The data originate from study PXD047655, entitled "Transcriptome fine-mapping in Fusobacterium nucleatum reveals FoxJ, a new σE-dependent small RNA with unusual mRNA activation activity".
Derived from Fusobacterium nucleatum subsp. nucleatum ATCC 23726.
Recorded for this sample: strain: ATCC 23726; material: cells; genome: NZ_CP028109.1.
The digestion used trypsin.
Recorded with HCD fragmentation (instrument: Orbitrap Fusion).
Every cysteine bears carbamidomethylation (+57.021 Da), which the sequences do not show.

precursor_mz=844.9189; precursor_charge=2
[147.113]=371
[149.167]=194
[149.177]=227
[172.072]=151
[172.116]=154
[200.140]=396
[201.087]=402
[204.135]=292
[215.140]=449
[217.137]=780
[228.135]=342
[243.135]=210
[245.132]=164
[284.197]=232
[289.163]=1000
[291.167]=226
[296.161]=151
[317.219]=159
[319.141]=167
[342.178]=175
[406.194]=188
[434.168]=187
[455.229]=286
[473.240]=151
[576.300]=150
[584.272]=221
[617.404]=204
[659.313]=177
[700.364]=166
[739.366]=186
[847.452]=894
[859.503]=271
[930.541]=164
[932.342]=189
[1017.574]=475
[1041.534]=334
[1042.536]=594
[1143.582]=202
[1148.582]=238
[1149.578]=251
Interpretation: NGFDITPLTAPTGN[Deamidated]NR
Est. probability: 70%
Alternative assignments: nothing close
Neutral mass: 1687.823 Da
Annotation: b2 = 172.072, y2 = 289.163, b3 = 319.141, b4 = 434.168, y6 = 659.313, y10 = 1041.534